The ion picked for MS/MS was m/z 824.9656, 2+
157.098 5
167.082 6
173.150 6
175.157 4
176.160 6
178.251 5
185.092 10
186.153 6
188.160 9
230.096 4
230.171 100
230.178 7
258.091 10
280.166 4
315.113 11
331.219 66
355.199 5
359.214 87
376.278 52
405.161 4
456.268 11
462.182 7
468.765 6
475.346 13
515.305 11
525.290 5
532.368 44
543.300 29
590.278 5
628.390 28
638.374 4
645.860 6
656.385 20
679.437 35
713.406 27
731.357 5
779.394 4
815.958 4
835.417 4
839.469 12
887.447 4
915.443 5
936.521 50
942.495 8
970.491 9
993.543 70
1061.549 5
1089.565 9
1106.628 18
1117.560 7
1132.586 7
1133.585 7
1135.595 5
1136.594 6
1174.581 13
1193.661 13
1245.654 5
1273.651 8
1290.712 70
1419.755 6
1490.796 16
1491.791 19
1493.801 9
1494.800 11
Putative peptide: (tmt)-EPSLGPC(cam)FGVK(tmt)
Probability correct: 0.99
Modifications: a TMT 6/10/11-plex tag on the N-terminus, carbamidomethylation on C7 and a TMT 6/10/11-plex tag on K11
Chemical formula: C69[13C]8H123N15[15N]2O20S
Calculated monoisotopic mass: 1647.9060 Da
Error: +6.4 ppm
Bonds covered: 10 of 10
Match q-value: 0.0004
Precursor neutral mass: 1647.917 Da
Residues whose order the peaks leave open: none
Peak assignments: 376.28 y1 | 475.35 y2 | 532.37 y3 | 679.44 y4 | 839.47 y5 | 936.52 y6 | 468.77 y6++ | 993.54 y7 | 1106.63 y8 | 1193.66 y9 | 1290.71 y10 | 645.86 y10++ | 359.21 b1 | 456.27 b2 | 543.30 b3 | 656.39 b4 | 713.41 b5 | 970.49 b7 | 1117.56 b8 | 1174.58 b9 | 1273.65 b10 | 525.29 b3-H2O | 638.37 b4-H2O | 331.22 a1 | 515.31 a3 | 628.39 a4 | 942.50 a7 | 1089.57 a8 | 1245.65 a10 | 815.96 prec-H2O++ | 157.10 int(GV) | 167.08 int(PS-H2O) | 185.09 int(PS) | 230.10 int(PC(cam)-CO) | 258.09 int(PC(cam)) | 315.11 int(GPC(cam)) | 355.20 int(PSLG) | 405.16 int(PC(cam)F) | 462.18 int(GPC(cam)F) | 230.17 tag ion

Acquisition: Source organism: Desulfitobacterium hafniense DCB-2. Sample details: strain: DCB-2; material: cells; extract: OFF-Gel peptide fraction; fraction: 06. Enzyme used for proteolysis: trypsin. Instrument and fragmentation method: Orbitrap Fusion Lumos, HCD.